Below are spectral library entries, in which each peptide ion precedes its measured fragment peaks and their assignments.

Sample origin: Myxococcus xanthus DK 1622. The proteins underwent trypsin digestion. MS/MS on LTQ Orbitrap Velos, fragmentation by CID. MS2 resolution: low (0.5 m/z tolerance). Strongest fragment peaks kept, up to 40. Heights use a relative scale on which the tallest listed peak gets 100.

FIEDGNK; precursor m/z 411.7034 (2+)
120.18 3
233.14 51 a2+
234.11 6
249.33 2
261.19 29 y2+ or b2+
262.31 4
272.64 3
277.18 4
278.11 6
318.16 2 y3+
349.03 2
355.11 2
364.91 2
365.93 4
367.13 4
368.12 4
381.00 2
383.07 3
388.27 3
389.19 5
390.14 8 b3+
393.19 11
394.42 16
396.15 2
396.94 2
401.65 4
402.40 11 prec-H2O++
403.11 9
433.23 7 y4+
505.39 2 b4+
544.29 8
545.41 6
562.27 100 y5+
563.25 19 y5+ isotope
577.32 2
611.34 2
637.36 3
675.38 5 y6+
676.38 2
677.54 2
ID confidence: 99%

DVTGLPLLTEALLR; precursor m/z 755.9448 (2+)
355.15 6 b4-H2O+
373.09 4 b4+
387.42 4
458.24 9 a5+
468.29 8 b5-H2O+
486.24 24 b5+
487.78 4
513.28 4 y9++
523.68 4
581.29 4
605.30 4
622.00 5
624.45 7
638.28 6
649.05 6 y12++
656.25 4
658.47 4
663.38 8
694.42 4
695.38 4
702.46 9 y6+
711.47 5
721.06 9
727.49 4
728.43 4
733.99 6
737.47 13
738.38 15
739.47 6
746.34 5
815.53 4 y7+
894.62 4
895.50 6
910.58 4
1008.70 4 y9-NH3+
1025.74 100 y9+
1026.71 13 y9+ isotope
1036.62 4
1195.92 4
1223.64 5 b12+
ID confidence: 99%

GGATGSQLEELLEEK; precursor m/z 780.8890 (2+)
387.25 43 y3-H2O+
405.21 22 y3+
518.35 61 y4+
541.31 19 b7-H2O+
615.45 15
631.39 44 y5+
633.37 49
634.36 24
649.42 22
654.37 37 b8-H2O+
666.64 18
668.40 30
672.43 30 b8+
688.42 44 y12++
715.10 19 y13-H2O++
723.92 16 y13++
745.57 16
749.94 15
752.43 19 y14++
753.58 21
760.53 57 y6+
762.53 78
763.41 100
771.83 35 prec-H2O++
889.55 83 y7+
890.60 15 y7+ isotope
912.52 18 b10-H2O+
930.56 19 b10+
1002.67 61 y8+
1003.60 18 y8+ isotope
1025.59 26 b11-H2O+
1043.62 34 b11+
1060.68 23
1130.71 44 y9+
1138.72 31
1156.65 51 b12+
1217.71 29 y10+
1267.89 17
1274.83 58 y11+
1285.72 27 b13+
ID confidence: 99%

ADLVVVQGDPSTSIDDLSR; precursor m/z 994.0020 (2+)
399.34 15 b4+
419.17 25
498.31 23 b5+
499.37 9 b5+ isotope
547.27 21
597.35 23 b6+
605.47 9 y5+
626.28 9
725.38 18 b7+
742.54 14
782.60 9 b8+
805.51 17 y7+
879.40 9 b9-H2O+
894.50 10
897.55 39 b9+
898.48 10 b9+ isotope
906.67 10 y8+
954.93 13
976.56 17 b10-H2O+ or y9-NH3+
977.57 14
1090.53 100 y10+
1091.68 43 y10+ isotope
1092.66 9
1205.72 22 y11+
1206.80 9 y11+ isotope
1246.68 22
1247.59 17
1262.63 62 y12+
1263.72 49 y12+ isotope
1269.79 9 b13+
1374.66 19
1390.85 29 y13+
1391.92 10 y13+ isotope
1423.87 10
1440.76 32
1441.86 11
1489.58 24 y14+
1490.84 15
1568.97 18
1569.91 21
ID confidence: 99%